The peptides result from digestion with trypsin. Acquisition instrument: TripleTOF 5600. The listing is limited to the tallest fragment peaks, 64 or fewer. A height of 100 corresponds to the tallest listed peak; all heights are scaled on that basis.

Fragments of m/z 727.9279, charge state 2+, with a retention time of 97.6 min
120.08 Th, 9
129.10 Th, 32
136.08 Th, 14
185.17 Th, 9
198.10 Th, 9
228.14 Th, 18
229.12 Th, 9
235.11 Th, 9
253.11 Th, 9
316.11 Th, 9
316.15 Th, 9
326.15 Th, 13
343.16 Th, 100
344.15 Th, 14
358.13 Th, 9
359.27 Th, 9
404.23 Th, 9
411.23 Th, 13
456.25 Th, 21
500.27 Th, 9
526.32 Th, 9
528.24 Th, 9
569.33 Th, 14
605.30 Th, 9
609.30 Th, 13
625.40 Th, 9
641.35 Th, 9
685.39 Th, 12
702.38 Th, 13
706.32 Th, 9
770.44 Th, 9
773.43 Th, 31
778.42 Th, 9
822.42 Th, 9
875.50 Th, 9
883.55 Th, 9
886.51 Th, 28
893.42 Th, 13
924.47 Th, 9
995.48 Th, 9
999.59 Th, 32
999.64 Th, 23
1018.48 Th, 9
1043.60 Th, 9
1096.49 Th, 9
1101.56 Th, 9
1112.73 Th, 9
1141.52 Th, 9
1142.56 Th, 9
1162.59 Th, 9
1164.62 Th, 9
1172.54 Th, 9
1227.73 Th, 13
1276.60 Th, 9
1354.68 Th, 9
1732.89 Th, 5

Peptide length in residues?
Its length is 13 residues.

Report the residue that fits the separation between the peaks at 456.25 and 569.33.
Gap 113.08: leucine or isoleucine (L/I), residue mass 113.08.

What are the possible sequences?
INDIIIAVEDIVK
Probability correct: 99%

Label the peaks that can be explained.
- y(1)-H2O, 129.10
- b(2), 228.14
- b(3), 343.16
- y(3), 359.27
- b(4), 456.25
- b(5), 569.33
- y(6)-NH3, 685.39
- y(7), 773.43
- y(11), 1227.73

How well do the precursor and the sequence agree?
That is an error of +1.4 ppm, since the calculated m/z is 727.9269.

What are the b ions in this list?
b2, b3, b4 and b5.

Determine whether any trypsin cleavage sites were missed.
No.